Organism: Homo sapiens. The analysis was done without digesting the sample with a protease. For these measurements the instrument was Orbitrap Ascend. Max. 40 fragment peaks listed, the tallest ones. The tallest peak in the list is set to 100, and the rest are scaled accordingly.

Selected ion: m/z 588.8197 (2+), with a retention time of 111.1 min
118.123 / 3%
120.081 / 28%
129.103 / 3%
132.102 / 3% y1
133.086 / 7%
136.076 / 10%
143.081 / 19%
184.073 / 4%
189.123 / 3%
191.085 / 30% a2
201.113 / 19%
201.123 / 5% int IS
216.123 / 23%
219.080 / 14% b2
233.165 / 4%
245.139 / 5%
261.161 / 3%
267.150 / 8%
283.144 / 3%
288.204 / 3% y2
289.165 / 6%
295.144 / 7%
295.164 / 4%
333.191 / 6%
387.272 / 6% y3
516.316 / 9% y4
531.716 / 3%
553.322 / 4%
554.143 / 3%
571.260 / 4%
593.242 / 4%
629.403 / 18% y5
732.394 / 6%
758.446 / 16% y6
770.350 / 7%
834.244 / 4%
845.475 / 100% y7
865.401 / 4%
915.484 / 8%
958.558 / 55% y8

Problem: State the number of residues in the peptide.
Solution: Length: 10 residues.

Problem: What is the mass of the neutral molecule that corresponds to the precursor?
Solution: 1175.625 Da, calculated as (m/z − 1.00728) × 2.

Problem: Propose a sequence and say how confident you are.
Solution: SMISELEVRL, probability 0.99

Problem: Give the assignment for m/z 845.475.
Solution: m/z 845.475: y7, the last 7 residues (SELEVRL), charge 1+.

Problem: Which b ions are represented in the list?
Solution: b2.

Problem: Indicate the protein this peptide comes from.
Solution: Myosin-11 (MYH11, P35749), residues 1034 to 1043.

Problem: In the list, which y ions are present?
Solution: y1, y2, y3, y4, y5, y6, y7 and y8.